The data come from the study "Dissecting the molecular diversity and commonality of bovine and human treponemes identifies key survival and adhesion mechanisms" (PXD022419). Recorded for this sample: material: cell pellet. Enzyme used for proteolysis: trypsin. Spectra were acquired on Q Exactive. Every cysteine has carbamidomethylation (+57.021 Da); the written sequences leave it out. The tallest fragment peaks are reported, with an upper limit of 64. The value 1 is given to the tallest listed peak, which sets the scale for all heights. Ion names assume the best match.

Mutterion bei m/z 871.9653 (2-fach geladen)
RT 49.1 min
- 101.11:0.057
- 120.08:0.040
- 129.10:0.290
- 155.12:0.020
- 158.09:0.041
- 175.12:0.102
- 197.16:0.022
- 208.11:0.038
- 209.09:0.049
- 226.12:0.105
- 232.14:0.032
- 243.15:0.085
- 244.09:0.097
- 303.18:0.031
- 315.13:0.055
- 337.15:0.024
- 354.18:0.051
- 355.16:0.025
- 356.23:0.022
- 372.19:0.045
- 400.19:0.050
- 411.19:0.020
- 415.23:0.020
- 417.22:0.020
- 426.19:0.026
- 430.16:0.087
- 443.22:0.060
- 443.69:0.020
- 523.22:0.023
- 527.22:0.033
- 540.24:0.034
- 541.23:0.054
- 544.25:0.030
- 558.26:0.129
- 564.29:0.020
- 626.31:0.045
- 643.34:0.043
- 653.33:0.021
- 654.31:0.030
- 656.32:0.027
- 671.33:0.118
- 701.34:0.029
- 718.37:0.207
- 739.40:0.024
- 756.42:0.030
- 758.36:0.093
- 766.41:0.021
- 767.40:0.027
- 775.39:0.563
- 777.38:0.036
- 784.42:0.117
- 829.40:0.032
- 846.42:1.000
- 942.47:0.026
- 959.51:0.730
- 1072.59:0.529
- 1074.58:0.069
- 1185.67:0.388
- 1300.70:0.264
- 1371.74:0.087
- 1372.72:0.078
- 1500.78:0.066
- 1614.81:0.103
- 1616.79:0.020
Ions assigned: y1 (175.12), y2 (232.14), y3 (303.18), y4 (417.22), y5 (564.29), y7 (718.37), y8 (775.39), y9 (846.42), y10 (959.51), y11 (1072.59), y12 (1185.67), y13 (1300.70), y14 (1371.74), y15 (1500.78), y16 (1614.81), b2 (243.15), b3 (372.19), b4 (443.22), b5 (558.26), b6 (671.33), b7 (784.42), y1-NH3 (158.09), y4-NH3 (400.19), y7-NH3 (701.34), y8-NH3 (758.36), y9-NH3 (829.40), y10-NH3 (942.47), b2-NH3 (226.12), b3-H2O (354.18), b3-NH3 (355.16), b4-NH3 (426.19), b5-H2O (540.24), b5-NH3 (541.23), b6-H2O (653.33), b6-NH3 (654.31), b7-H2O (766.41), b7-NH3 (767.40), a1 (101.11), a4 (415.23), a6 (643.34), a7 (756.42), internal NE (244.09), internal NEA (315.13), internal NEAD (430.16), internal PGFNAG (544.25), immonium F (120.08)
Sequences that fit:
* KNEADLLIAGPGFNAGR (prob. 99%)
Modified residues: none
Calculated mass: 1741.9111 Da
Precursor mass error: +2.8 ppm
Share of listed intensity explained: 87%
Backbone bonds with an ion: 15 of 16
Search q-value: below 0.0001
From protein: Glycine/betaine/sarcosine/D-proline reductase family selenoprotein B (HMPREF9195_00486, A0AA87TFR0)
Protein positions: 76-92